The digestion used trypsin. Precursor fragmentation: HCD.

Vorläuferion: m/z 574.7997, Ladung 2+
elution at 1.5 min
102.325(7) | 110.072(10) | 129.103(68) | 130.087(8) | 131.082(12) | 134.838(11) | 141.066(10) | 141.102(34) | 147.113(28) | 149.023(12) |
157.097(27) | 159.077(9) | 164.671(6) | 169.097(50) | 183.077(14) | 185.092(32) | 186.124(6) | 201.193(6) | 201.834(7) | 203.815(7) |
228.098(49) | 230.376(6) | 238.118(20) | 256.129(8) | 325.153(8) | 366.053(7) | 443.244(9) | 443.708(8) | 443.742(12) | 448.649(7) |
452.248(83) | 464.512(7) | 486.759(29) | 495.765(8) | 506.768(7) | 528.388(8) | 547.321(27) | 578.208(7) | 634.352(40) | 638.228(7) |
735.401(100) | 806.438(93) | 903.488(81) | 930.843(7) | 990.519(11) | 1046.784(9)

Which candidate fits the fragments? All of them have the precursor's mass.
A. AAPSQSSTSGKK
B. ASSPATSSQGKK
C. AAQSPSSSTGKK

Choice B, ASSPATSSQGKK. Match counts for b and y ions: 1 for A, 10 for B and 1 for C.

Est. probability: 99%
Identified fragments:
129.103	y1-H2O
130.087	y1-NH3
131.082	a2
141.066	b2-H2O
141.102	internal PA-CO
147.113	y1
157.097	internal SP-CO
159.077	b2
169.097	internal PA
185.092	internal SP
186.124	internal GK
228.098	b3-H2O
238.118	internal SPA-H2O
256.129	internal SPA
325.153	b4-H2O
443.244	y9-H2O²⁺
452.248	y9²⁺
486.759	y10-H2O²⁺
495.765	y10²⁺
547.321	y5
634.352	y6
735.401	y7
806.438	y8
903.488	y9
990.519	y10